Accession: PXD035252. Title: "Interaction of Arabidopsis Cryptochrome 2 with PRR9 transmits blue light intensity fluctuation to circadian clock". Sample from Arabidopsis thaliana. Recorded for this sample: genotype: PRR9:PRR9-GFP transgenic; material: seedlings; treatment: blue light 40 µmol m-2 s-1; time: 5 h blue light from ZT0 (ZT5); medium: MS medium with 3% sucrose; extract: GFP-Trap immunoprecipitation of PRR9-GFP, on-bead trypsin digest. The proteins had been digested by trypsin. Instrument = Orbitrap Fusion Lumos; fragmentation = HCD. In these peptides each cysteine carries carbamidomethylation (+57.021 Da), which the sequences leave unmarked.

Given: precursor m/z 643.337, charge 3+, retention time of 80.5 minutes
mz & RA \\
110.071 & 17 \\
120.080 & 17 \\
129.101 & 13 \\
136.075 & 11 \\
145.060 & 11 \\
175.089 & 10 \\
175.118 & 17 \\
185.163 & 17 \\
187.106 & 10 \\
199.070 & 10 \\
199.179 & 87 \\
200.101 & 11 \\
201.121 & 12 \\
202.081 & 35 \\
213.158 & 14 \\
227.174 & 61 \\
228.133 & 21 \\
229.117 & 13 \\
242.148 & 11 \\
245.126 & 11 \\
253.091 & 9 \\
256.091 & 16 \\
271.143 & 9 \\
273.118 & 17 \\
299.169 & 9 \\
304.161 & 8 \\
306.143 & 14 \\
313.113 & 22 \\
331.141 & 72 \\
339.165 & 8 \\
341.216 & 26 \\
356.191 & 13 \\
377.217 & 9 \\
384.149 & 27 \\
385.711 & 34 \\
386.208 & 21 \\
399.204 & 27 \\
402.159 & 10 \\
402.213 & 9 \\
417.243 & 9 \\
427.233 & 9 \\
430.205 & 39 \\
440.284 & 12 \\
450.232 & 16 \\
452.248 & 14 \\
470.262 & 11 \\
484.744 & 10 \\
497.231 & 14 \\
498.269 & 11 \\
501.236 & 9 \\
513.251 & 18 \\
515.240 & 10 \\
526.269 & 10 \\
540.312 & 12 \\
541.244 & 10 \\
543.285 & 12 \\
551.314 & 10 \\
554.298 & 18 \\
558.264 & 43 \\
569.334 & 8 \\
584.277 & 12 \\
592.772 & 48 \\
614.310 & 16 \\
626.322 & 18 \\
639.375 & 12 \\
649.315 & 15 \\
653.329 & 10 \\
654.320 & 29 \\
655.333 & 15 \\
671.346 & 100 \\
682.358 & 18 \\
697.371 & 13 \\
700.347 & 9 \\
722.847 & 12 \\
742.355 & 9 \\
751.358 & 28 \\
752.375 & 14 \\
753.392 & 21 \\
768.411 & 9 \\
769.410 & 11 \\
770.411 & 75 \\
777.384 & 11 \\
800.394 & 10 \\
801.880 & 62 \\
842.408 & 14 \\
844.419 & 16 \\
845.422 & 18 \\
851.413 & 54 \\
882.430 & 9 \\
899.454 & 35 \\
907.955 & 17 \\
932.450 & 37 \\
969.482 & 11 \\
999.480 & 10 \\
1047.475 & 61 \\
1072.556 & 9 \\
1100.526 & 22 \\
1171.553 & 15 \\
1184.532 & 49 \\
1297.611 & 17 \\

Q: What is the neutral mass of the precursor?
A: The value is 1926.989 Da, the product of (m/z − 1.00728) and 3.

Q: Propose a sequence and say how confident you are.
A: ILVTGFLHDSYQHLER, probability 99%

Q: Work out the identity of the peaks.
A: 175.118 (y1); 304.161 (y2); 417.243 (y3); 554.298 (y4); 682.358 (y5); 845.422 (y6); 932.450 (y7); 1047.475 (y8); 1184.532 (y9); 592.772 (y9++); 1297.611 (y10); 649.315 (y10++); 722.847 (y11++); 751.358 (y12++); 801.880 (y13++); 851.413 (y14++); 907.955 (y15++); 227.174 (b2); 515.240 (y8-H2O++); 742.355 (y12-H2O++); 842.408 (y14-H2O++); 199.179 (a2); 306.143 (int(TGF)); 110.071 (imm. H); 120.080 (imm. F); 136.075 (imm. Y)

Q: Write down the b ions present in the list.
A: b2.

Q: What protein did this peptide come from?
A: Calmodulin-binding transcription activator 6 (CAMTA6, Q9LSP8), residues 305 to 320 (shared; other genes: 2).